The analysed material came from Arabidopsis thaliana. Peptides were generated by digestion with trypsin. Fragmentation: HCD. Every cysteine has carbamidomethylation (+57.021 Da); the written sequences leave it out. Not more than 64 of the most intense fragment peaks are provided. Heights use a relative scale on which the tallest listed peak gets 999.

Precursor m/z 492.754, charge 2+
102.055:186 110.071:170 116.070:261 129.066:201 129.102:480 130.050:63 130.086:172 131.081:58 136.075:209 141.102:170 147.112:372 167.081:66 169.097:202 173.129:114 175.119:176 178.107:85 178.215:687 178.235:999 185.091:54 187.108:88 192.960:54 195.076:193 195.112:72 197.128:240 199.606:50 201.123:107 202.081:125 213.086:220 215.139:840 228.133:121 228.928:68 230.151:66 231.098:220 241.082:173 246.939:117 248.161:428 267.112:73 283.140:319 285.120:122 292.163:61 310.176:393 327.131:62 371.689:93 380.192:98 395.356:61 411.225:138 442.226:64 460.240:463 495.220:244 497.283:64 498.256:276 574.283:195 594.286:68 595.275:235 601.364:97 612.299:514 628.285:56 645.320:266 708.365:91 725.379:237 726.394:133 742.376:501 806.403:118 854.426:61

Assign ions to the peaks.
{"147.112": "y1 +K", "248.161": "y2 +T", "460.240": "y4 +PD", "574.283": "y5 +N", "645.320": "y6 +A", "742.376": "y7 +P", "371.689": "y7^2+", "411.225": "b4", "129.102": "y1-H2O", "130.086": "y1-NH3", "230.151": "y2-H2O", "442.226": "y4-H2O", "102.055": "a1", "215.139": "a2", "283.140": "internal PAN", "327.131": "internal NPD", "380.192": "internal PANP", "495.220": "internal PANPD"}

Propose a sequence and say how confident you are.
EIPANPDTK
Estimated confidence: 99%
Also possible: nothing close
Further peaks fit a co-eluting peptide: EEINSTYK, 2+, precursor 492.24. Ions: y2 310.176, y4 498.256, y5 612.299, y6 725.379, y7 854.426